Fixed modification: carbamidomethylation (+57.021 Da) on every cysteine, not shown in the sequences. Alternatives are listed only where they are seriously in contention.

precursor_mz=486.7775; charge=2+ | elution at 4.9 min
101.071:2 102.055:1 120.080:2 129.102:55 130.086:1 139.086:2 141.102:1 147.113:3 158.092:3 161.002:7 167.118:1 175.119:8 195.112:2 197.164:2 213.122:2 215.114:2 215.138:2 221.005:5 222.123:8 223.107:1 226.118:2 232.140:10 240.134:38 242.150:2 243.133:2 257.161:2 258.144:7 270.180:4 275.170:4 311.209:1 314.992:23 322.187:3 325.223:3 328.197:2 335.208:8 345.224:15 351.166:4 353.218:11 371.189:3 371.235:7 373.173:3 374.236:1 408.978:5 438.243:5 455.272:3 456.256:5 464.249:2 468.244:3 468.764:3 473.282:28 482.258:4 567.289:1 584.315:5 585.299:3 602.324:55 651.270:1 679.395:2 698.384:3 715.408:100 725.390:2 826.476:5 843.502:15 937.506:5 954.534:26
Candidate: EKLEQLGR
Assignment confidence: confident
Alternatives: none
Modifications: none
Chemical formula: C41H73N13O14
Theoretical neutral mass: 971.5400 Da
Mass error: +0.5 ppm
Share of listed intensity explained: 61%
Backbone bonds with an ion: 7 of 7
Order taken from the database: none
Fragment annotation:
ion	m/z
y1	175.119
y2	232.140
y3	345.224
y4	473.282
y5	602.324
y6	715.408
y7	843.502
b2	258.144
y1-NH3	158.092
y2-NH3	215.114
y3-NH3	328.197
y4-H2O	455.272
y4-NH3	456.256
y5-H2O	584.315
y5-NH3	585.299
y6-NH3	698.384
y7-NH3	826.476
b2-H2O	240.134
b3-H2O	353.218
b4-H2O	482.258
a1	102.055
int LE-CO	215.138
int QL	242.150
int LE	243.133
int LEQ	371.189
imm. Q	101.071

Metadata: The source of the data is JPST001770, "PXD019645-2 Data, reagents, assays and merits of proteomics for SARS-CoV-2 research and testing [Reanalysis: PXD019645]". Proteolysis: trypsin. Measured on Orbitrap Fusion Lumos.